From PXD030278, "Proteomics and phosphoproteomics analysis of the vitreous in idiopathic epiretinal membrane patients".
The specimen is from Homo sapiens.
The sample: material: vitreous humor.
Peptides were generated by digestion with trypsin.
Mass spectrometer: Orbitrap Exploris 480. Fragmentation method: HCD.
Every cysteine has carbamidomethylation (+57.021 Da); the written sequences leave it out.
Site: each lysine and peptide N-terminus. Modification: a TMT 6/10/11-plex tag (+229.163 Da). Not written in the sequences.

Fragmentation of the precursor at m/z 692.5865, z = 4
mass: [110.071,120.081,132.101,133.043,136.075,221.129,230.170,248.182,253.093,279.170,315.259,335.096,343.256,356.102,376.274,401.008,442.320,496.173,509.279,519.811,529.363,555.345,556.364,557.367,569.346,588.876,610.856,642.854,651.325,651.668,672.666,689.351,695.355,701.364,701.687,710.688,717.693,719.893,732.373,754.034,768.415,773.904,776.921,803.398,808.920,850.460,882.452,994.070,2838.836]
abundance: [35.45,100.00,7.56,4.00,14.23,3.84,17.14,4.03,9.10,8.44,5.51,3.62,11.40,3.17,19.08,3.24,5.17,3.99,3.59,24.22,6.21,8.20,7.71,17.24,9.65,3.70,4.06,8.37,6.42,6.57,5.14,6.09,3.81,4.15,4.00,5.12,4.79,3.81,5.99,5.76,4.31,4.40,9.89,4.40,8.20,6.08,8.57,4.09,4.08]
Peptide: LVRPEVDVM(+15.99)CTAFHDNEETFL [99%]
Mods: oxidation on M9 | Molecular formula: C118[13C]4H188N29[15N]O39S2 | Calculated monoisotopic mass: 2766.3196 Da | Explained intensity: 58% | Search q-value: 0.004 | Protein: Albumin (ALB, P02768) | Residues: 139-159 | Specificity: one end was not made by the enzyme
Explained peaks:
110.07 → Imm-H
120.08 → Imm-F
132.10 → y1
133.04 → Imm-C(cam)
230.17 → whole tag
253.09 → int. HD
279.17 → y2
315.26 → a1
343.26 → b1
442.32 → b2
519.81 → b7 2+
569.35 → b8 2+
642.85 → b9 2+
672.67 → b15 3+
710.69 → b16 3+
808.92 → b12 2+
882.45 → b13 2+